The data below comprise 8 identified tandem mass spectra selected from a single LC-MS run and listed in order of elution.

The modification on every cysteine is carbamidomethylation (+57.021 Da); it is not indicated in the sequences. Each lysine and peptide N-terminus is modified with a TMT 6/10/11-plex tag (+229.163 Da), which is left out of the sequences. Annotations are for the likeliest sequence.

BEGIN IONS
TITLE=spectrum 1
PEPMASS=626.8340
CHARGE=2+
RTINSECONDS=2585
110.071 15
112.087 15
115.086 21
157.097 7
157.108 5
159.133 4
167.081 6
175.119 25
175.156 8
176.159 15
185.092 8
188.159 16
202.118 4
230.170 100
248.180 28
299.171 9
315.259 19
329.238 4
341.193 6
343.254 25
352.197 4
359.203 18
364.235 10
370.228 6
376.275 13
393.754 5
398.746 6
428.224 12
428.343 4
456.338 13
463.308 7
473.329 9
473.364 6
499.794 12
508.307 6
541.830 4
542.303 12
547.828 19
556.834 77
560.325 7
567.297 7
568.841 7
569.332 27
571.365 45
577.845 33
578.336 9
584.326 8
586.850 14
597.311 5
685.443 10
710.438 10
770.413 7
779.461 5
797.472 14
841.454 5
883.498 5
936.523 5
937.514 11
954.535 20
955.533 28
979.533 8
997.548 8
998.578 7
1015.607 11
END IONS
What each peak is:
y1: 175.119
y3: 359.203
b1: 343.254
b2: 456.338
b3: 571.365
b4^2: 364.235
y1-H2O: 157.108
y3-H2O: 341.193
y4-H3PO4: 428.224
y5-H3PO4: 584.326
b4-NH3: 710.438
b5-H3PO4^2: 398.746
a1: 315.259
a2: 428.343
precursor-H3PO4^2: 577.845
immonium R-NH3: 112.087
tag ion: 230.170
Interpretation: LLDRS(+79.97)PSR
Posterior probability: 90%
Other candidates: LLDRSPS(+79.97)R (confidence 5%)
Share of listed intensity explained: 39%; Backbone bonds with an ion: 6 of 7; Neutral mass: 1251.653 Da

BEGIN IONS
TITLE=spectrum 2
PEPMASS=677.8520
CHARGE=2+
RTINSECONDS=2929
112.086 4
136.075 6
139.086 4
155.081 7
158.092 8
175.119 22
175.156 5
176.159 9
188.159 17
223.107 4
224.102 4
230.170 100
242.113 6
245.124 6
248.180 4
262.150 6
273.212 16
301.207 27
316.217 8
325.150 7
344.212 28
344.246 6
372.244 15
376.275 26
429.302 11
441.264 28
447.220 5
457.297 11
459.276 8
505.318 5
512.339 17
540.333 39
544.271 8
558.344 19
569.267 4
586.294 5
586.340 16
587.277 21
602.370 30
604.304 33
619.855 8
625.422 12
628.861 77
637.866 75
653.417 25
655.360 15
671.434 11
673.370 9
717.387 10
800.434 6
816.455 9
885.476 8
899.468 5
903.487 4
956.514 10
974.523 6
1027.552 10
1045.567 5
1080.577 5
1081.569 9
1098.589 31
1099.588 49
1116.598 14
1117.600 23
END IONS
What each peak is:
y1: 175.119
y2: 262.150
y6: 604.304
y7: 717.387
y8: 816.455
b1: 301.207
b2: 372.244
y1-NH3: 158.092
y2-NH3: 245.124
y6-H2O: 586.294
y6-NH3: 587.277
y9-H3PO4: 885.476
y10-H3PO4: 956.514
b3-H3PO4: 441.264
b4-H3PO4: 540.333
b5-H3PO4: 653.417
a1: 273.212
a2: 344.246
precursor-H3PO4^2: 628.861
internal PGS-H2O: 224.102
internal PGS: 242.113
immonium R-NH3: 112.086
tag ion: 230.170
Interpretation: AAS(+79.97)VIPGSTSR
Posterior probability: 99%
Share of listed intensity explained: 46%; Backbone bonds with an ion: 7 of 10; Neutral mass: 1353.689 Da

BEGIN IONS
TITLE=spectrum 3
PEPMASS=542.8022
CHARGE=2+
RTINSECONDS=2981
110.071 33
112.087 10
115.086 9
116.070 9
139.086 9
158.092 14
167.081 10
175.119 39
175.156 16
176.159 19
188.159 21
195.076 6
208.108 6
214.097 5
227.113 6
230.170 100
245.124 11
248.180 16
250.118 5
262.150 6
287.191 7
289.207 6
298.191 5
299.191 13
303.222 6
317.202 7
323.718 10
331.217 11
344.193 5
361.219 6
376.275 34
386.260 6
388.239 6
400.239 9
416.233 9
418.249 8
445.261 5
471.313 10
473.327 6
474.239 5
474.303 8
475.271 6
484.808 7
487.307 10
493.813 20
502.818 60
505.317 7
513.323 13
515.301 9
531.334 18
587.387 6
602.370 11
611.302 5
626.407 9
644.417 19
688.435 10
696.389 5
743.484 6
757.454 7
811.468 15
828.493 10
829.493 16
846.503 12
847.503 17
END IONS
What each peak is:
y1: 175.119
y2: 262.150
y3: 361.219
y4: 474.303
b1: 331.217
b3: 611.302
y1-NH3: 158.092
y2-NH3: 245.124
y3-NH3: 344.193
b3-H3PO4: 513.323
b4-H3PO4: 626.407
a1: 303.222
precursor-H3PO4^2: 493.813
immonium R-NH3: 112.087
tag ion: 230.170
Interpretation: TLS(+79.97)LVSR
Posterior probability: 95%
Share of listed intensity explained: 32%; Backbone bonds with an ion: 5 of 6; Neutral mass: 1083.590 Da

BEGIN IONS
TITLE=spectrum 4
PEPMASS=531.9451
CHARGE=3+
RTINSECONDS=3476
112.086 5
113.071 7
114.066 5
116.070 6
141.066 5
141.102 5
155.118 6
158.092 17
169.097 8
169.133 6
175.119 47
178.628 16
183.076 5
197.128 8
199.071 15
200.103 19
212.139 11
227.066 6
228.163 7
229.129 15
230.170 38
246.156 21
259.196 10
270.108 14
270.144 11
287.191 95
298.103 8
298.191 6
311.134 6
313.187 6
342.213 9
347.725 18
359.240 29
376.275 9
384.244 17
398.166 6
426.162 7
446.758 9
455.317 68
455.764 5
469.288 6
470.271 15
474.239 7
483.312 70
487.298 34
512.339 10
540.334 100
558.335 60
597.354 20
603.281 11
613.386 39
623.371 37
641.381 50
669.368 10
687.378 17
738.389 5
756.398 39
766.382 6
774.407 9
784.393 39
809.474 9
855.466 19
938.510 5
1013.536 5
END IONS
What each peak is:
y1: 175.119
y2: 246.156
y3: 359.240
y4: 487.298
y5: 558.335
y6: 687.378
b1: 287.191
b2: 384.244
b3: 483.312
b4: 540.334
b5: 641.381
y1-NH3: 158.092
y2-NH3: 229.129
y3-NH3: 342.213
y4-H2O: 469.288
y4-NH3: 470.271
y6-H2O: 669.368
y7-H3PO4: 756.398
y8-H3PO4: 855.466
y10-H3PO4: 1013.536
b5-H2O: 623.371
b7-H3PO4: 809.474
b8-H3PO4: 938.510
a1: 259.196
a3: 455.317
a4: 512.339
a5: 613.386
internal PV-CO: 169.133
internal PV: 197.128
internal AQ: 200.103
internal AQL: 313.187
immonium R-NH3: 112.086
tag ion: 230.170
Interpretation: GPVGTVS(+79.97)EAQLAR
Posterior probability: 99%
Share of listed intensity explained: 76%; Backbone bonds with an ion: 11 of 12; Neutral mass: 1592.813 Da

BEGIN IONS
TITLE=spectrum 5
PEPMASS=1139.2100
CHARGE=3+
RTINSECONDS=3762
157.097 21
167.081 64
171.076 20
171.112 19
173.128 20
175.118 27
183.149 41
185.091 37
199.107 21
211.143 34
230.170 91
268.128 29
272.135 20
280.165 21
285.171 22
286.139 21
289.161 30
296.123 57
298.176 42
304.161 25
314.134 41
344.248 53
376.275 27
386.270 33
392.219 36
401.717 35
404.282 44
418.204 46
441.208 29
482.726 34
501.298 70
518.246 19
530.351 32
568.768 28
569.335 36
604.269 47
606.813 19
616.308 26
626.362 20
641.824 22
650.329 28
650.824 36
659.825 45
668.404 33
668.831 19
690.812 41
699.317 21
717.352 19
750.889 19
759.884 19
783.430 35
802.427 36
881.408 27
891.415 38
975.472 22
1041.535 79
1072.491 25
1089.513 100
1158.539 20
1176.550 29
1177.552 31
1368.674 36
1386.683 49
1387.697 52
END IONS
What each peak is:
y2: 289.161
y3: 418.204
y5: 604.269
y6: 717.352
y8: 891.415
y10: 1089.513
y11: 1176.550
y13: 1386.683
b1: 386.270
b5: 881.408
b5^2: 441.208
y2-NH3: 272.135
y10-NH3: 1072.491
y11-H2O: 1158.539
y13-H2O: 1368.674
b3-H3PO4: 569.335
b3-H3PO4^2: 285.171
b4-H3PO4: 668.404
b5-H3PO4: 783.430
b5-H3PO4^2: 392.219
b6-H2O^2: 482.726
b7-H2O^2: 518.246
b8-H2O^2: 568.768
b11-H2O^2: 699.317
internal STP-H2O: 268.128
internal PLS-H2O: 280.165
internal STP: 286.139
internal PSE-H2O: 296.123
internal PLS: 298.176
internal PSE: 314.134
tag ion: 230.170
y11+i: 1177.552
y13+i: 1387.697
Interpretation: RNS(+79.97)VDTATSSSLSTPSEPLSPTSSLGEERN
Posterior probability: 90%
Share of listed intensity explained: 54%; Backbone bonds with an ion: 10 of 29; Neutral mass: 3414.608 Da

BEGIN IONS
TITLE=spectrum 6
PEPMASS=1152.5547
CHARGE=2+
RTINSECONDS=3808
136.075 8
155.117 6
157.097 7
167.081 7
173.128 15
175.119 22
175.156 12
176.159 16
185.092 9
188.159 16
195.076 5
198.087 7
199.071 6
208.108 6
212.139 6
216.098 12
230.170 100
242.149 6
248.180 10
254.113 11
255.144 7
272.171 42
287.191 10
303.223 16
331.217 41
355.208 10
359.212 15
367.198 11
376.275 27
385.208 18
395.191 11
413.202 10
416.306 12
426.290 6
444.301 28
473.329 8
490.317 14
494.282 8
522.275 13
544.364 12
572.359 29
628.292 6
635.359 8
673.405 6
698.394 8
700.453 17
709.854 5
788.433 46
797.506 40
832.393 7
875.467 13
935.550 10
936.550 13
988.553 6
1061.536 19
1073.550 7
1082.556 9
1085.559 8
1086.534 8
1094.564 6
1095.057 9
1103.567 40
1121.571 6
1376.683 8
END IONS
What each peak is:
y1: 175.119
y2: 272.171
b1: 331.217
b2: 444.301
b3: 572.359
b4: 673.405
b5: 788.433
b6: 875.467
b7: 988.553
b8: 1103.567
y2-NH3: 255.144
y3-H3PO4: 355.208
y12-H3PO4^2: 709.854
b2-H2O: 426.290
b8-H2O: 1085.559
a1: 303.223
a2: 416.306
a3: 544.364
tag ion: 230.170
Interpretation: TLQTDSIDSFETQRT(+79.97)PR
Posterior probability: 95%
Share of listed intensity explained: 48%; Backbone bonds with an ion: 10 of 16; Neutral mass: 2303.095 Da

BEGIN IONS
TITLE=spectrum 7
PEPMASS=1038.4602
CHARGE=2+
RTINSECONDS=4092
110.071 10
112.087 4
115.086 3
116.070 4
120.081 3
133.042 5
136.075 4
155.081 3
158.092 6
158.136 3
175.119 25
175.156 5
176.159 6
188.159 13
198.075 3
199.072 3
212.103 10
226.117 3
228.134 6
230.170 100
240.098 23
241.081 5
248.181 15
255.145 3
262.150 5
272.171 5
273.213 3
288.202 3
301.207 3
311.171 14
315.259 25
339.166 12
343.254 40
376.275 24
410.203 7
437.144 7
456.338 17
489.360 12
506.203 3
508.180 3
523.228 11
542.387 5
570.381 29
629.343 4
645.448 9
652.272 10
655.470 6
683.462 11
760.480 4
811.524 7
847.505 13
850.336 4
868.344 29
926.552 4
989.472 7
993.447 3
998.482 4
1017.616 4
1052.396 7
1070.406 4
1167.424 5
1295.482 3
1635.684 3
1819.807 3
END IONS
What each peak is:
y1: 175.119
y2: 262.150
y4: 523.228
y5: 652.272
y7: 868.344
b1: 343.254
b2: 456.338
b3: 570.381
b4: 683.462
b5: 811.524
b6: 926.552
y1-NH3: 158.092
y4-NH3: 506.203
y7-H2O: 850.336
y9-H3PO4: 1052.396
y10-H3PO4: 1167.424
y11-H3PO4: 1295.482
y14-H3PO4: 1635.684
a1: 315.259
a3: 542.387
a4: 655.470
precursor-H3PO4^2: 989.472
internal LN: 228.134
immonium R-NH3: 112.087
immonium C(cam): 133.042
tag ion: 230.170
Interpretation: LLNLQDS(+79.97)DSEECTSR
Posterior probability: 90%
Other candidates: LLNLQDSDS(+79.97)EECTSR (confidence 5%)
Share of listed intensity explained: 59%; Backbone bonds with an ion: 11 of 14; Neutral mass: 2074.906 Da

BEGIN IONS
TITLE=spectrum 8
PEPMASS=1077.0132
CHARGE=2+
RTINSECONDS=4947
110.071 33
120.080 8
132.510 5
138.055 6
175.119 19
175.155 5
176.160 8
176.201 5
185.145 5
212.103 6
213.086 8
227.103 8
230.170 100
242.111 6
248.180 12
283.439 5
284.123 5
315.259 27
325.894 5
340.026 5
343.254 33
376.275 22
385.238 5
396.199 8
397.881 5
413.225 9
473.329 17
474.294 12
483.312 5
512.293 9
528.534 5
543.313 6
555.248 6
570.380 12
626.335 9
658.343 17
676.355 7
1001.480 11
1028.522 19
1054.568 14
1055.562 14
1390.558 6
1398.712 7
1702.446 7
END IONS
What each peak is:
y1: 175.119
y3: 413.225
y4: 512.293
y5: 626.335
y9: 1054.568
b1: 343.254
b2: 474.294
y3-NH3: 396.199
b3-H3PO4: 543.313
b4-H3PO4: 658.343
b7-H3PO4: 1001.480
a1: 315.259
immonium H: 110.071
tag ion: 230.170
y9+i: 1055.562
Interpretation: LMS(+79.97)DVEDVSLENVHTR
Posterior probability: 99%
Share of listed intensity explained: 59%; Backbone bonds with an ion: 7 of 15; Neutral mass: 2152.012 Da

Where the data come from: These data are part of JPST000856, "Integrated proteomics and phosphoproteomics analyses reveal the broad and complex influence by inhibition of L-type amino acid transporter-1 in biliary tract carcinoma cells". The sample analysed here came from Homo sapiens. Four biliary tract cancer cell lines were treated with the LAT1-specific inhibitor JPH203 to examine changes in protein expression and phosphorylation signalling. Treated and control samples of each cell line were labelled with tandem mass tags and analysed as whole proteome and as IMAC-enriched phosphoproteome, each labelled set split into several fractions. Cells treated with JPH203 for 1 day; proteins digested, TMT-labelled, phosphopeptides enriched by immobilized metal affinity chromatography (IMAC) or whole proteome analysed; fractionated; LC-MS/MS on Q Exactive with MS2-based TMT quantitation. Sample conditions: strain: KKU-213; material: biliary tract cancer cells; extract: IMAC phosphopeptide enrichment. The digest was prepared with trypsin. Data were collected on Q Exactive.